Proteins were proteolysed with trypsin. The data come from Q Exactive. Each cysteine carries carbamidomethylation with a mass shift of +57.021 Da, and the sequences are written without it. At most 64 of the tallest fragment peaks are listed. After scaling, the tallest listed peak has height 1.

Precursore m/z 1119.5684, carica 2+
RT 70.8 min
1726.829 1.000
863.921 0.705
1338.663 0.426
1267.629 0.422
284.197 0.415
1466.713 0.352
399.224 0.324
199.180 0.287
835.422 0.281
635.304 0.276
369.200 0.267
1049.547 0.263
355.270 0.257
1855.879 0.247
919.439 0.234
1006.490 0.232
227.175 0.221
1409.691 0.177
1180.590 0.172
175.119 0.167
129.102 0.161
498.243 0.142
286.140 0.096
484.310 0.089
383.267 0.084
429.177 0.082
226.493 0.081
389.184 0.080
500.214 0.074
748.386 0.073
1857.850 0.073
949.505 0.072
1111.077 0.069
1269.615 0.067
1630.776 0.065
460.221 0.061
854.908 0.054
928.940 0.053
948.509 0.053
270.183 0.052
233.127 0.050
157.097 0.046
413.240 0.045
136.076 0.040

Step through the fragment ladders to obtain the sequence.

The 2+ precursor ion, m/z 1119.5684, has neutral mass 2237.122 Da.

y ladder from the C-terminus, baseline water + proton = 19.018:
y1 175.119: +156.101 = R
y3 369.200: +194.081 = a gap that fits G + H (order open)
y4 498.243: +129.043 = E
y5 635.304: +137.061 = H
y6 748.386: +113.082 = L/I
y7 835.422: +87.036 = S
y8 948.509: +113.087 = L/I
y9 1049.547: +101.038 = T
y10 1180.590: +131.043 = M
y11 1267.629: +87.039 = S
y12 1338.663: +71.034 = A
y13 1409.691: +71.028 = A
y14 1466.713: +57.022 = G
y16 1726.829: +260.116 = a gap that fits L/I + M(+15.99), or P + Y (order open)
y17 1855.879: +129.050 = E
Whole peptide (MH+) minus the last y ion: 382.25 = an open gap

Starting from a proton (1.007), the b series reads from the N-terminus:
b2 227.175: +226.168 = maybe L/I + L/I
b3 284.197: +57.022 = G
b4 383.267: +99.070 = V

What the steps support is <226.168>GVE<260.116>GAASMTLSLHE<194.081>R; they leave the rest open. L stands for leucine or isoleucine, which have the same mass.

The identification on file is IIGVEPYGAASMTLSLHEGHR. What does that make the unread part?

- II: calculated 226.168, observed 226.168
- PY: calculated 260.116, observed 260.116
- GH: calculated 194.080, observed 194.081
Whole peptide: calculated 2237.126 Da, measured 2237.122.

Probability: 99%
Matched peaks:
129.102  int(GV-CO)
136.076  immonium Y
157.097  int(GV)
175.119  y1
199.180  a2
227.175  b2
270.183  int(IGV)
284.197  b3
286.140  int(GVE)
355.270  a4
369.200  y3
383.267  b4
389.184  int(PYGA)
399.224  int(IGVE)
460.221  int(PYGAA)
498.243  y4
635.304  y5
748.386  y6
835.422  y7
854.908  y16-H2O++
863.921  y16++
919.439  y17-H2O++
948.509  y8
1006.490  y19++
1049.547  y9
1180.590  y10
1267.629  y11
1338.663  y12
1409.691  y13
1466.713  y14
1726.829  y16
1855.879  y17